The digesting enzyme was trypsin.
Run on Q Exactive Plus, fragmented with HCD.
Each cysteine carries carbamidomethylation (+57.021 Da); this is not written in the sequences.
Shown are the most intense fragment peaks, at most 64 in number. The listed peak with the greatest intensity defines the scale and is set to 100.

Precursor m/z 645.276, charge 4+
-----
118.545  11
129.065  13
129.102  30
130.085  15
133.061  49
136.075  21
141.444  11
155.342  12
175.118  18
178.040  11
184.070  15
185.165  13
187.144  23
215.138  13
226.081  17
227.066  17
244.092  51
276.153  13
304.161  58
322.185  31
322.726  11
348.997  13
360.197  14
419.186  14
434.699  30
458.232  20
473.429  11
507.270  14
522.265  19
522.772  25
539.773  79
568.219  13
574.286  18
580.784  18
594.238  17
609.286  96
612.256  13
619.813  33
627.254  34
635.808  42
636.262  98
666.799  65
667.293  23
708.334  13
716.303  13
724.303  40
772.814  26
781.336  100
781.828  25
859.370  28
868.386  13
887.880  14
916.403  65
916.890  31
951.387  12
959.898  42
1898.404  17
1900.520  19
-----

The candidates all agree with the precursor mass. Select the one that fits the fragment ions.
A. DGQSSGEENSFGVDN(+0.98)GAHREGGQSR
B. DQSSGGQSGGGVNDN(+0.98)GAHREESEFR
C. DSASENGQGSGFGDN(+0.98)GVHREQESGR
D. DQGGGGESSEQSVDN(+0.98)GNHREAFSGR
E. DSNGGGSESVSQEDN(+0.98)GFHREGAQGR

Which one? B, DQSSGGQSGGGVNDN(+0.98)GAHREESEFR. b and y ions that find a matching peak: 1 for A, 13 for B, 1 for C, 2 for D and 3 for E.

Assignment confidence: 98%
Fragment annotation: 175.118 (y1), 322.185 (y2), 667.293 (y5), 580.784 (y9++), 609.286 (y10++), 666.799 (y11++), 724.303 (y12++), 781.336 (y13++), 859.370 (y15++), 887.880 (y16++), 916.403 (y17++), 959.898 (y18++), 244.092 (b2), 772.814 (y13-NH3++), 951.387 (y18-NH3++), 226.081 (b2-H2O), 227.066 (b2-NH3), 129.065 (GA internal)